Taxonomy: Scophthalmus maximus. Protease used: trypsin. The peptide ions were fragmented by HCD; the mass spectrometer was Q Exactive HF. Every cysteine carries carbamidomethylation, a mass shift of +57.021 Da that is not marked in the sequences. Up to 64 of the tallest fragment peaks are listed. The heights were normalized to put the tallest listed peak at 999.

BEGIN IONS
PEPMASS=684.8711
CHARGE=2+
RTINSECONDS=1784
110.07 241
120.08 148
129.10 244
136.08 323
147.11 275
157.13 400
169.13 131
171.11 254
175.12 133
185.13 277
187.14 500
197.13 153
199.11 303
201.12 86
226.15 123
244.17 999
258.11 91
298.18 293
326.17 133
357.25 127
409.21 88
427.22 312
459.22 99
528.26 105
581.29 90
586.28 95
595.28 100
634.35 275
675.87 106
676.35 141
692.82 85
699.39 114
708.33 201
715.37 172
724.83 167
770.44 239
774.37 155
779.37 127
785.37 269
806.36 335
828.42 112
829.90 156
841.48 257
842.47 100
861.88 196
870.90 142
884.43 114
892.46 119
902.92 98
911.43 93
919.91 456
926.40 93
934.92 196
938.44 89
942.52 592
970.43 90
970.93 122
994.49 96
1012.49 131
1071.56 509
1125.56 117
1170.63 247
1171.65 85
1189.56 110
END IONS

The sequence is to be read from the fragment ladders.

For the precursor at m/z 684.8711 in charge state 2+, the neutral mass is 1367.728 Da.

The y-ion series, read from the C-terminus, with a start of 19.018 (water plus a proton):
y1 147.11: +128.09 = K
y2 244.17: +97.06 = P
y3 357.25: +113.08 = L/I
y? 770.44: +413.19 = a stretch of undetermined residues
y? 841.48: +71.04 = A
y? 942.52: +101.04 = T
y? 1071.56: +129.04 = E
y? 1170.63: +99.07 = V
From the final y ion to the full peptide (MH+): 198.10 = possibly P + T

b series, N-terminal end first, starting from the mass of a proton (1.007):
b2 199.11: +198.10 = possibly P + T
b3 298.18: +99.07 = V
b4 427.22: +129.04 = E
b5 528.26: +101.04 = T
b? 785.37: +257.11 = possibly A + W, or E + Q
b? 884.43: +99.06 = V
b? 1012.49: +128.06 = Q
b? 1125.56: +113.07 = L/I
From the final b ion to the full peptide (MH+, water subtracted): 225.16 = possibly K + P

b 785.37 plus y 770.44 differs from the neutral mass plus two protons by 186.07 = possibly W, or A + D, or E + G

From these steps alone: [198.10 Da]VETA[186.07 Da]VQLPK. Any L could be I.

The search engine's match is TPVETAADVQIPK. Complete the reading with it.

- TP: calculated 198.100, observed 198.10
- AD: calculated 186.064, observed 186.07
The whole peptide comes to 1367.730 Da, against 1367.728 measured.

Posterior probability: 99%
Peaks accounted for:
244.17 y2
942.52 y9
1071.56 y10
427.22 b4
199.11 b2
298.18 b3
634.35 y12(2+)
147.11 y1
785.37 b8
841.48 y8
171.11 a2
1170.63 y11
129.10 y1-H2O
770.44 y7
197.13 internal PV
676.35 precursor-NH3(2+)
326.17 internal PVE
169.13 internal PV-CO
1012.49 b10
357.25 y3
226.15 y2-H2O
1125.56 b11
884.43 b9
675.87 precursor-H2O(2+)
528.26 b5
994.49 b10-H2O
258.11 internal AAD
581.29 b6-H2O
409.21 b4-H2O